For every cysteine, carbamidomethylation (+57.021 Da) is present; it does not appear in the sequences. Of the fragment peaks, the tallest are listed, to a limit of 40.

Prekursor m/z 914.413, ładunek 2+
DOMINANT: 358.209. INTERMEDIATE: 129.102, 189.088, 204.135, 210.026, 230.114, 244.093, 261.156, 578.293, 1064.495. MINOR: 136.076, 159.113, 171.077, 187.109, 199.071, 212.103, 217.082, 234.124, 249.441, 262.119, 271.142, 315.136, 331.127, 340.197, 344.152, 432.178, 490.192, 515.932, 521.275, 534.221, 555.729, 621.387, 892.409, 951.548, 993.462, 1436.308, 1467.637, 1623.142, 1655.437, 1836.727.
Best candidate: TSENFANATGEQGYPGGK
Match confidence: 99%
Formula: C77H114N22O30
Theoretical neutral mass: 1826.8071 Da
Bonds covered: 10 of 17
Observed mass: 1826.811 Da
Peak assignments:
- y_1-18, 129.102
- imm. Y, 136.076
- b_2-18, 171.077
- y_2-17, 187.109
- b_2, 189.088
- internal-SE-18, 199.071
- y_2, 204.135
- internal-PGG, 212.103
- internal-SE, 217.082
- internal-ATG, 230.114
- internal-NF-28, 234.124
- internal-EN, 244.093
- y_3, 261.156
- internal-NF, 262.119
- internal-SEN, 331.127
- y_4-18, 340.197
- y_4, 358.209
- b_4, 432.178
- y_5, 521.275
- y_6, 578.293
- y_9, 892.409
- y_10, 993.462
- y_11, 1064.495

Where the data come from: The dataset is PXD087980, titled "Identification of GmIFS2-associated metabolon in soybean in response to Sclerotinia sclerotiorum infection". Biological source: Glycine max. Experimental condition: strain: Williams 82; material: stem; genotype: GmIFS2-YFP transgenic; treatment: Sclerotinia sclerotiorum infection; extract: anti-GFP co-immunoprecipitation. The protease here was trypsin. Analysis was carried out on Q Exactive.